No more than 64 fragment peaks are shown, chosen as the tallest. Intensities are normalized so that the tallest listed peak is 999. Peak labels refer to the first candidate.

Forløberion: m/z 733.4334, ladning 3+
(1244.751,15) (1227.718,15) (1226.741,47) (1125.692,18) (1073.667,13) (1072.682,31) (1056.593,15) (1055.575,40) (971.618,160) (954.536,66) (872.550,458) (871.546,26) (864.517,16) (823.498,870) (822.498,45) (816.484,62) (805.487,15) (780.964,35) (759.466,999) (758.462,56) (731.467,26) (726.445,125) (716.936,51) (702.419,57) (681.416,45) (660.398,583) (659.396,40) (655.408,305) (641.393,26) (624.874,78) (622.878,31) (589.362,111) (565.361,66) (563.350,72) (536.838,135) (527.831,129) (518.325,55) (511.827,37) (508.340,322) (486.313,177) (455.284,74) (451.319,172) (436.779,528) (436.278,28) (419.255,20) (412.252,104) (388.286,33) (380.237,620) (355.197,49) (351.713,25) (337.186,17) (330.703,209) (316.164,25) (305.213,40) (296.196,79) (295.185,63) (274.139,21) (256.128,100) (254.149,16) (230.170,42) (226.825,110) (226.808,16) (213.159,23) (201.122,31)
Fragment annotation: 451.319 = y1 +K[+304.2071], 508.340 = y2 +G, 655.408 = y3 +F, 726.445 = y4 +A, 823.498 = y5 +P, 412.252 = y5(2+), 954.536 = y6 +M, 419.255 = b1 +[+304.2071]-N, 518.325 = b2 +V, 589.362 = b3 +A, 660.398 = b4 +A, 759.466 = b5 +V, 872.550 = b6 +I, 971.618 = b7 +V, 1244.751 = b10 +TAT, 1125.692 = b9-H2O, 1226.741 = b10-H2O, 1227.718 = b10-NH3, 731.467 = a5, 201.122 = internal VT, 213.159 = internal VI, 256.128 = internal TAT-H2O, 274.139 = internal TAT, 316.164 = internal PAF, 305.213 = cleaved tag
Best hit: [+304.2071]-NVAAVIVTATMPAFGK[+304.2071]
Posterior probability: 0.99
Mass error: -0.3 ppm
Explained intensity: 60%
Bonds covered: 13 of 15
Protein match: Flagellar P-ring protein (flgI, Q6MQD7)
Protein's organism: Bdellovibrio bacteriovorus
Precursor neutral mass: 2197.278 Da

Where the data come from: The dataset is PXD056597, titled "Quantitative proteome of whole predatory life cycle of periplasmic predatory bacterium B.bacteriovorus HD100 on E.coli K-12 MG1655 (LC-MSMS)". In terms of species, the sample is from Bdellovibrio bacteriovorus HD100. Sample details: strain: HD100 and K-12 MG1655; material: cell pellet; genotype: wild type; medium: Ca/HEPES buffer. The sample was digested using trypsin. MS used: Orbitrap Fusion Lumos.